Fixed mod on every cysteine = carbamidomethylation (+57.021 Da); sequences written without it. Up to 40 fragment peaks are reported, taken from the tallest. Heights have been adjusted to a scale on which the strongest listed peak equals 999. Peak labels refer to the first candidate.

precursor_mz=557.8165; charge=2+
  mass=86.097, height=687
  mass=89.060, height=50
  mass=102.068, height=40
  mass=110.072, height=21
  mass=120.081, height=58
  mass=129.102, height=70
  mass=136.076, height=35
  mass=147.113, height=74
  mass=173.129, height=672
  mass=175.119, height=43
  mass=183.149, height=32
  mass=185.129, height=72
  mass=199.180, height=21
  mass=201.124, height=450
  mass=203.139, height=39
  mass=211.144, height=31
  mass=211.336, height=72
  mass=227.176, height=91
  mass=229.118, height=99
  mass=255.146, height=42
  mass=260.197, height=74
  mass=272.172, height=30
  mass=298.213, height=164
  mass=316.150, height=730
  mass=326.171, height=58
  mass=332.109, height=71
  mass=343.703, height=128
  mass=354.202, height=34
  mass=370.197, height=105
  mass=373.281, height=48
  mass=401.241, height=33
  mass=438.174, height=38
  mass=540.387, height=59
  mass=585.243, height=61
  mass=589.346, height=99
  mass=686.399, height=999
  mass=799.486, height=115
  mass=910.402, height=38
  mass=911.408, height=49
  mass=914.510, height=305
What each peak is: y1 (175.119); y2 (272.172); y5 (589.346); y6 (686.399); y6 2+ (343.703); y7 (799.486); y8 (914.510); b2 (201.124); b3 (316.150); y2-NH3 (255.146); a2 (173.129); internal-LP-CO (183.149); internal-LP (211.144); internal-ID (229.118); internal-DLP (326.171); immonium L/I (86.097); immonium F (120.081)
Top hit: SIDLPGFLPR
Confidence: 99%
Modified residues: none
Chemical formula: C52H83N13O14
Theoretical neutral mass: 1113.6182 Da
Precursor error: +0.2 ppm
Matched intensity: 77%
Backbone bonds with an ion: 6 of 9
Neutral mass: 1113.618 Da
Order not fixed by the main ion series: S1-I2, G6-L8

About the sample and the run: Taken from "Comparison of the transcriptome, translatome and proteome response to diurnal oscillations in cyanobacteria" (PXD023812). The biological material was derived from Synechocystis sp. PCC 6803 substr. GT-I. Experimental condition: strain: PCC 6803 substrain GT-I; material: cells; medium: BG-11; setting: turbidostat photobioreactor, artificial day-night light regime, 7% CO2. Digestion of the proteins employed trypsin. Measured on Q Exactive HF (HCD).